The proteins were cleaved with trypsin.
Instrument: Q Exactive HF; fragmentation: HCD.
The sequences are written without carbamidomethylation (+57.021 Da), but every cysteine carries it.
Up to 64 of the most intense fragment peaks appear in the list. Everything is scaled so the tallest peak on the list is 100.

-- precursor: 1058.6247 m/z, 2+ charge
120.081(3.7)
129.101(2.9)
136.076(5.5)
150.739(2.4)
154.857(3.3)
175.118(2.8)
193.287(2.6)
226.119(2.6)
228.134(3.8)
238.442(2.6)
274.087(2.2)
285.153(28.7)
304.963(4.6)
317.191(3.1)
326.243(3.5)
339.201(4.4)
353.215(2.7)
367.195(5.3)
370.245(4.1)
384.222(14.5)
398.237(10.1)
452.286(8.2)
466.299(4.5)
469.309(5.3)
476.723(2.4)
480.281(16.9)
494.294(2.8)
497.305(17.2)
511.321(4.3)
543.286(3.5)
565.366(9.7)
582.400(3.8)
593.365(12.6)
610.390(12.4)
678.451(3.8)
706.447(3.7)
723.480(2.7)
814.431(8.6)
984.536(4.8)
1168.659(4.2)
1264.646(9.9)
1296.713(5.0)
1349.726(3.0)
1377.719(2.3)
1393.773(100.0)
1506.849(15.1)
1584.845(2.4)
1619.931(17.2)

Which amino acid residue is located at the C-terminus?
Arginine, R.

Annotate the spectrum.
| m/z | ion |
|---|---|
| 1393.773 | y15 |
| 285.153 | b3 |
| 497.305 | b5 |
| 1619.931 | y17 |
| 480.281 | b5-NH3 |
| 1506.849 | y16 |
| 384.222 | GNLV internal |
| 593.365 | b6-NH3 |
| 610.390 | b6 |
| 398.237 | b4 |
| 814.431 | y8 |
| 469.309 | a5 |
| 1296.713 | y14 |
| 984.536 | y10 |
| 339.201 | LPGA internal |
| 1168.659 | y12 |
| 370.245 | a4 |
| 228.134 | NL internal |
| 706.447 | b7-NH3 |
| 326.243 | LVL internal |
| 543.286 | y5 |
| 317.191 | y3 |
| 175.118 | y1 |
| 723.480 | b7 |
| 226.119 | PGA internal |

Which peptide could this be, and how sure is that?
IGNLVLLPGAALGIGLTPEAAR, very strong

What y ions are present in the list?
y1, y3, y5, y8, y10, y12, y14, y15, y16 and y17.

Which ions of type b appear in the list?
b3, b4, b5, b6 and b7.